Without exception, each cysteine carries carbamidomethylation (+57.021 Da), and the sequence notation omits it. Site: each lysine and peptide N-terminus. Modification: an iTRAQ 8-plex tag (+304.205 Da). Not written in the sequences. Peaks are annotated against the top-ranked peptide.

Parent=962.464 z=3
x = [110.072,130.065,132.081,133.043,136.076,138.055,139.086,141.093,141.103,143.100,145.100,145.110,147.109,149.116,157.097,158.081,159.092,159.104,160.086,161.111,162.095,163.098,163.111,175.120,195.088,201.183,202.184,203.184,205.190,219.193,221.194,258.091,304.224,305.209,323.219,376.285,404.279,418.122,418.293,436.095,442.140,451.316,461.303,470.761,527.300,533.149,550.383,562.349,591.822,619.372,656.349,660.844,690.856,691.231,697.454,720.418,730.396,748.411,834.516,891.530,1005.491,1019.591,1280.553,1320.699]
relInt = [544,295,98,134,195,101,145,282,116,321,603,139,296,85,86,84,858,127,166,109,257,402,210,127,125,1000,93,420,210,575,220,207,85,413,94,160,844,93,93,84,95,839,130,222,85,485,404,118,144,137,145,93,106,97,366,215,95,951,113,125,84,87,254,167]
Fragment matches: y1 at 451.316, y2 at 550.383, y3 at 697.454, y4 at 834.516, y5 at 891.530, y7 at 1019.591, y10 at 1320.699, y10++ at 660.844, b1 at 404.279, b2 at 461.303, b3 at 562.349, b4 at 619.372, b5 at 748.411, b7 at 1005.491, b9 at 1280.553, b5-H2O at 730.396, a1 at 376.285, a5 at 720.418, internal PCC at 418.122, internal CCD at 436.095, internal PCCD at 533.149, H immonium at 110.072, C(cam) immonium at 133.043, W immonium at 159.092, tag ion at 305.209
Match: VGTGEPCCDWVGDEGAGHFVK (0.99)
Share of listed intensity explained: 49%; Cleavages seen: 14 of 20; Organism: Homo sapiens; Precursor neutral mass: 2884.370 Da; Residues the ladder does not order: P6-C7, C8-D9, W10-V11, G12-E14, G15-A16

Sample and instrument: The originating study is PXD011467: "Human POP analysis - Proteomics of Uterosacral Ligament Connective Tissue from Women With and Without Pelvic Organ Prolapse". The sample material stems from Homo sapiens. Conditions of this sample: material: uterosacral ligament connective tissue. The digestion used trypsin. Mass spectrometer: Q Exactive.